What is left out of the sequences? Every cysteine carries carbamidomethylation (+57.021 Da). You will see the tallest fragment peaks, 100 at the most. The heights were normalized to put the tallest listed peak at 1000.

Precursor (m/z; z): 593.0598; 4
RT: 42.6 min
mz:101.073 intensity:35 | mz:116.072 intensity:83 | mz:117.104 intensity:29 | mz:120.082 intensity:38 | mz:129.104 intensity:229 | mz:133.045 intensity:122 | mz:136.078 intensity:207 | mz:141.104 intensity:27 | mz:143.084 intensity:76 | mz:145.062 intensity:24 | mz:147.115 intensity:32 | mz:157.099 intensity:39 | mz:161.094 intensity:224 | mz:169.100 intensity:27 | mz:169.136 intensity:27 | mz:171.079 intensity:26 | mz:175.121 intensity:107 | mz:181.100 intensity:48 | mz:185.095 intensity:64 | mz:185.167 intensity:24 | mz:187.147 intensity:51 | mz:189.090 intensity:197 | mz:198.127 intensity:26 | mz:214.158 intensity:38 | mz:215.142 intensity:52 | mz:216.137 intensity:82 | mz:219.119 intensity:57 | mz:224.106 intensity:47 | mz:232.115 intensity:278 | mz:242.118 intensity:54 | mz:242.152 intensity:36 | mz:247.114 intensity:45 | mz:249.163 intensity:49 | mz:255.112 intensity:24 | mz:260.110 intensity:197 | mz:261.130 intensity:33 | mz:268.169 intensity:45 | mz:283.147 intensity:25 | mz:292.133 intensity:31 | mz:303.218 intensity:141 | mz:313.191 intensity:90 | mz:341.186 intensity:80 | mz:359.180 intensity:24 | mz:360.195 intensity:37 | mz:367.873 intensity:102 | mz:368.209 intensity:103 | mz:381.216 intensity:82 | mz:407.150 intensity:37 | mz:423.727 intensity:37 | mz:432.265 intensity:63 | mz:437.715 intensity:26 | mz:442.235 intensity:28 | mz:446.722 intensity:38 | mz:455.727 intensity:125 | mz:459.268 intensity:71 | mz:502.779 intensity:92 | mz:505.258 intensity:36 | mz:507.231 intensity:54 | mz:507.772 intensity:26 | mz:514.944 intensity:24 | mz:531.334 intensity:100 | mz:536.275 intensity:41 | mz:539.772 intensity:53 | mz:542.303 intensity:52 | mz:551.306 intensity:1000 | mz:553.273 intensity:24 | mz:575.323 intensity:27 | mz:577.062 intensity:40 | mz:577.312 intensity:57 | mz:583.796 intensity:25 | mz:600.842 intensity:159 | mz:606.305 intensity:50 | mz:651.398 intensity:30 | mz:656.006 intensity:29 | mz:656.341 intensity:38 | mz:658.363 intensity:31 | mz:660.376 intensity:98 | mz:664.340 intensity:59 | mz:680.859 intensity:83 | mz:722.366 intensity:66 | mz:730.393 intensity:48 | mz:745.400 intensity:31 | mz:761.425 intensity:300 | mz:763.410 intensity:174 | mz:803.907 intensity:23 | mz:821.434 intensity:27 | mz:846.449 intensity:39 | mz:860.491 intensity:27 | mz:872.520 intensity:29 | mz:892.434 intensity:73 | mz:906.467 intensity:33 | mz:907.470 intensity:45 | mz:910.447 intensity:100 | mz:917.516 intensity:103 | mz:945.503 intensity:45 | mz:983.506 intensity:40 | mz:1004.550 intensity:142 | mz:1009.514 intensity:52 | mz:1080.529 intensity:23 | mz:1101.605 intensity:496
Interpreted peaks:
129.104 → internal GV-28
133.045 → imm. C(cam)
136.078 → imm. Y
145.062 → internal SG
157.099 → internal GV
161.094 → a2
171.079 → b2-18
175.121 → y1
185.095 → internal PS
189.090 → b2
198.127 → internal SK-18
216.137 → internal SK
219.119 → internal VM(+15.99)-28
224.106 → internal PSG-18
232.115 → internal VC-28
242.118 → internal PSG
247.114 → internal VM(+15.99)
260.110 → internal VC
303.218 → y2
313.191 → internal SKP
341.186 → internal VPSG
359.180 → internal VCV
360.195 → internal PYV
367.873 → y10^3
368.209 → y10^3 M+1
381.216 → y6^2
407.150 → internal M(+15.99)VC
432.265 → y3
442.235 → internal PSGVT
446.722 → b8-18^2
455.727 → b8^2
502.779 → y9^2
505.258 → b9^2
507.231 → internal PYVM(+15.99)
531.334 → y4
536.275 → y14^3
542.303 → y10-18^2
551.306 → y10^2
577.062 → precursor-64^4
577.312 → precursor-64^4 M+1
600.842 → y11^2
606.305 → internal PYVM(+15.99)V
656.006 → y17^3
656.341 → y17^3 M+1
660.376 → y5
664.340 → b6
680.859 → y12^2
730.393 → y13^2
745.400 → b7-18
761.425 → y6
763.410 → b7
803.907 → y14^2
846.449 → b8-64
860.491 → y7
892.434 → b8-18
910.447 → b8
917.516 → y8
983.506 → y17^2
1004.550 → y9
1009.514 → b9
1101.605 → y10
Rank 1: TSSKPYVM(+15.99)VCVPSGVTEVEKR
Match confidence: 99%
Formula: C101H169N27O34S2; Theoretical neutral mass: 2368.1767 Da; Error: +14.1 ppm; Explained intensity: 82%; Backbone bonds with an ion: 17 of 20; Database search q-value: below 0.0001; Order not shown by the fragments: T1-S2, S3-K4, P5-Y6

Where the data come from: Experimental condition: material: bacterial cells; medium: meat simulation medium; time: exponential growth phase. The digestion used trypsin. The instrument was Q Exactive HF-X, and the fragmentation method was HCD.